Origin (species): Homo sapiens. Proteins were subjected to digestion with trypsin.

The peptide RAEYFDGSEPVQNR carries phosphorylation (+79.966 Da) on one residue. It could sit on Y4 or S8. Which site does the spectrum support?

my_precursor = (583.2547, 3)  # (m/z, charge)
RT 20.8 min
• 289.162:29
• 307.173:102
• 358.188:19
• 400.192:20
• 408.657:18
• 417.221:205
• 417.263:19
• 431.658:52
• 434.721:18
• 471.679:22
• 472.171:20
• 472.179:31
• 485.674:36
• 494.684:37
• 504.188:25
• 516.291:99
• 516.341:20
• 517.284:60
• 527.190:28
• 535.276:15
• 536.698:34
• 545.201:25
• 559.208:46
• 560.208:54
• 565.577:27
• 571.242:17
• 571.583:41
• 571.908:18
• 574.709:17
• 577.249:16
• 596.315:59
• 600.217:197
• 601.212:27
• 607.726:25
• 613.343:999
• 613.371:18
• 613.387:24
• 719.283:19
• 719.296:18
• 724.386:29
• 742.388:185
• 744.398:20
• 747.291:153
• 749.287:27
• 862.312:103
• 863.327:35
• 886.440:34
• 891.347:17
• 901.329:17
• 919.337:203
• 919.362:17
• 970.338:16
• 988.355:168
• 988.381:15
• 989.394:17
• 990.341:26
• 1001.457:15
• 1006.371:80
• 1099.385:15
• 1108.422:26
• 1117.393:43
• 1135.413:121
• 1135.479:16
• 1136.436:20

The modified site is Y4, giving RAEY[Phospho]FDGSEPVQNR. Take b(4) at 600.217, b(5) at 747.291 and b(7) at 919.337: this evidence fits Y4 and not S8.

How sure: confident
Peak labels: 289.162 y(2), 307.173 y(5)^2, 400.192 y(3)-NH3, 417.221 y(3), 431.658 b(6)^2, 434.721 y(8)-H2O^2, 494.684 b(8)-H2O^2, 516.291 y(4), 559.208 b(9)-H2O^2, 577.249 precursor-H2O^3, 596.315 y(5)-NH3, 600.217 b(4), 607.726 b(10)-H2O^2, 613.343 y(5), 719.296 a(5), 724.386 y(6)-H2O, 742.388 y(6), 747.291 b(5), 862.312 b(6), 886.440 y(8), 891.347 a(7), 901.329 b(7)-H2O, 919.337 b(7), 988.355 b(8)-H2O, 1001.457 y(9), 1006.371 b(8), 1117.393 b(9)-H2O, 1135.413 b(9)